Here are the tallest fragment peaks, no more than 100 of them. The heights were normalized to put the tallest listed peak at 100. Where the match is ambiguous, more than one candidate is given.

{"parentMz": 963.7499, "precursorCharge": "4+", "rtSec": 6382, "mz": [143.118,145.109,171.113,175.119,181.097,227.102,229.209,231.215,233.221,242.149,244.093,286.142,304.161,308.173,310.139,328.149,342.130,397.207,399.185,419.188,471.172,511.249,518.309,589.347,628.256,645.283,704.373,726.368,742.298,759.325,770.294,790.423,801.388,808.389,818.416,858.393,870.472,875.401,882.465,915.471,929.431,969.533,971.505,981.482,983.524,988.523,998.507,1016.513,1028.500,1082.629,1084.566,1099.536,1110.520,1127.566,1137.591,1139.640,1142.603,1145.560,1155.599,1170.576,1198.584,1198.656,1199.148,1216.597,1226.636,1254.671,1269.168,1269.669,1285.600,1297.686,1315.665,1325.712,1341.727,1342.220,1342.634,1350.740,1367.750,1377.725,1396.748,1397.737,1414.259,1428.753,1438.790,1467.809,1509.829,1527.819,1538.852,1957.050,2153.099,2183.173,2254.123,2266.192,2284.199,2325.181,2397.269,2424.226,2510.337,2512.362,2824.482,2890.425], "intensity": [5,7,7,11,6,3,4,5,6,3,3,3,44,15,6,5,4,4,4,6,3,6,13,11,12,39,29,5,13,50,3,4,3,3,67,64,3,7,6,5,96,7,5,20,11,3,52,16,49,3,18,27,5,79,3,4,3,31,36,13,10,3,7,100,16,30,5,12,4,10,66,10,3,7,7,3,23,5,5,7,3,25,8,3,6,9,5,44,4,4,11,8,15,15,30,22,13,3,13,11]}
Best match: (+144.10)-YPLADNPTEAVIVATTRPETLLGDAAVAVNPEDER
Confidence: 0.99
Mods: an iTRAQ 4-plex tag on the N-terminus; Calculated mass: 3850.9711 Da; Share of listed intensity explained: 79%; Backbone bonds with an ion: 29 of 34; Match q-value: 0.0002; Organism: Neisseria gonorrhoeae; Observed mass: 3850.970 Da; Residues the ladder does not order: P2-L3, T16-R17, P18-T20, P31-E32
Assignments: 143.118 -> AV-CO internal | 145.109 -> tag ion | 171.113 -> AV internal | 175.119 -> y1+ | 227.102 -> PE internal | 242.149 -> AAV internal | 244.093 -> GDA internal | 286.142 -> LGD internal | 304.161 -> y2+ | 308.173 -> b1+ | 310.139 -> PTE-H2O internal | 328.149 -> PTE internal | 342.130 -> PED internal | 397.207 -> PLAD internal | 399.185 -> PTEA internal | 419.188 -> y3+ | 471.172 -> PEDE internal | 511.249 -> PLADN internal | 518.309 -> b3+ | 589.347 -> b4+ | 628.256 -> y5-NH3+ | 645.283 -> y5+ | 704.373 -> b5+ | 742.298 -> y6-NH3+ | 759.325 -> y6+ | 790.423 -> a6+ | 801.388 -> b6-NH3+ | 818.416 -> b6+ | 858.393 -> y7+ | 915.471 -> b7+ | 929.431 -> y8+ | 988.523 -> a8+ | 998.507 -> b8-H2O+ | 1016.513 -> b8+ | 1028.500 -> y9+ | 1099.536 -> y10+ | 1127.566 -> y21++ | 1142.603 -> b20++ | 1145.560 -> b9+ | 1170.576 -> y11+ | 1198.584 -> b10-H2O+ | 1199.148 -> b21++ | 1216.597 -> b10+ | 1269.168 -> y24++ | 1269.669 -> y24++ isotope | 1285.600 -> y12+ | 1315.665 -> b11+ | 1342.634 -> y13+ | 1428.753 -> b12+ | 1527.819 -> b13+ | 1957.050 -> b17+ | 2153.099 -> y20+ | 2254.123 -> y21+ | 2266.192 -> b20-H2O+ | 2284.199 -> b20+ | 2325.181 -> y22+ | 2397.269 -> b21+ | 2424.226 -> y23+ | 2510.337 -> b22+ | 2824.482 -> b26+

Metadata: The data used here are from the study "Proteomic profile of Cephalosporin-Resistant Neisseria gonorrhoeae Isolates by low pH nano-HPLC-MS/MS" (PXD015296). Derived from Neisseria gonorrhoeae. The protease used was trypsin. The instrument in this experiment was Q Exactive.